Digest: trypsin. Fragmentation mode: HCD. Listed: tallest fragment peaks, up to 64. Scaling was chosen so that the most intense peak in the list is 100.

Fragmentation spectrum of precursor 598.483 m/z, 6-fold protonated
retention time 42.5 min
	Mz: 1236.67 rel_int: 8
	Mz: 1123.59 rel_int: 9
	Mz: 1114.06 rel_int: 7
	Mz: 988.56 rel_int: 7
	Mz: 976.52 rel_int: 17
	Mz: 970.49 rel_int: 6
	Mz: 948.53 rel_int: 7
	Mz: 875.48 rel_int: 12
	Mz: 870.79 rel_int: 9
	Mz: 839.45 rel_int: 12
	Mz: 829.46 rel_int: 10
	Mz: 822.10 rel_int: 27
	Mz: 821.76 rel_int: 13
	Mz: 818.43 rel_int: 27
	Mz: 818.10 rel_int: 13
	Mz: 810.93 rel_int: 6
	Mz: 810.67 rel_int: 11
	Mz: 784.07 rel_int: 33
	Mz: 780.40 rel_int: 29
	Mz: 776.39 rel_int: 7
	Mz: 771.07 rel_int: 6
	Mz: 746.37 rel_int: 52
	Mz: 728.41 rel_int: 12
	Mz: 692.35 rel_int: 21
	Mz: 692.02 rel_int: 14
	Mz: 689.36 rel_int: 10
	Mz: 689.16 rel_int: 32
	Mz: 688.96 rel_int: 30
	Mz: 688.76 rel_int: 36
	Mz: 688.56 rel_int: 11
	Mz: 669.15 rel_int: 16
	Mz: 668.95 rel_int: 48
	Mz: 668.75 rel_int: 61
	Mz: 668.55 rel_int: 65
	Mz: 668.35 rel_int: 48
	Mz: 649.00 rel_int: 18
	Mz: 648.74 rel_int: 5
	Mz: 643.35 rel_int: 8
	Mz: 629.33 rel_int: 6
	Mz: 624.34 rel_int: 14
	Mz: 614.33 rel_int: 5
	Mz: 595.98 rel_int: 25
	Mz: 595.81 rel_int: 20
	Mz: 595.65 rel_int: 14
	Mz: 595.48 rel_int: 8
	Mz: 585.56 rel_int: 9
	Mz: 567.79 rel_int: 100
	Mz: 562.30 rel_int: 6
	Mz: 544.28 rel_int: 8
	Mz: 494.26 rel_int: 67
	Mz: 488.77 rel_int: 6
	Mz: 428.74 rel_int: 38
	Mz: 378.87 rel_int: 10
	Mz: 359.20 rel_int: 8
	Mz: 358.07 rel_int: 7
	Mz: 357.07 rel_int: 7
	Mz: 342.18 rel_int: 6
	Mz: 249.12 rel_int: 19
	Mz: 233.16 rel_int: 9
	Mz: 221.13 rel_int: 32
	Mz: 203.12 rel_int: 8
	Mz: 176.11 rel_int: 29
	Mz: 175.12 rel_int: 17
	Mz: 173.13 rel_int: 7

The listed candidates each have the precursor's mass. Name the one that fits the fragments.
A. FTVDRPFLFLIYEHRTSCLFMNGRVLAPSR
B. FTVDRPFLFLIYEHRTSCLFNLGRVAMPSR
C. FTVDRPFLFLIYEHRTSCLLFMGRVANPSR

C, i.e. FTVDRPFLFLIYEHRTSCLLFMGRVANPSR. A count of matched b and y ions gives 16 for A, 16 for B and 23 for C.

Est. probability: 0.98
Annotated peaks: 567.79 = y10^2; 494.26 = y9^2; 746.37 = y19^3; 428.74 = y8^2; 784.07 = y20^3; 221.13 = a2; 780.40 = b19^3; 822.10 = y21^3 iso1; 818.43 = b20^3 iso1; 595.98 = precursor-NH3^6 iso2; 692.35 = y18^3 iso1; 595.81 = precursor-NH3^6 iso1; 249.12 = b2; 649.00 = y17^3; 175.12 = y1; 976.52 = b8; 595.65 = precursor-NH3^6; 624.34 = y11^2; 692.02 = y18^3; 821.76 = y21^3; 818.10 = b20^3; 839.45 = y8-NH3; 378.87 = y10^3; 1123.59 = b9; 870.79 = y22^3; 595.48 = precursor-H2O^6; 1236.67 = b10; 643.35 = y6; 359.20 = y3; 544.28 = y5; 948.53 = a8; 562.30 = b9^2; 488.77 = b8^2; 342.18 = y3-NH3; 970.49 = y9-NH3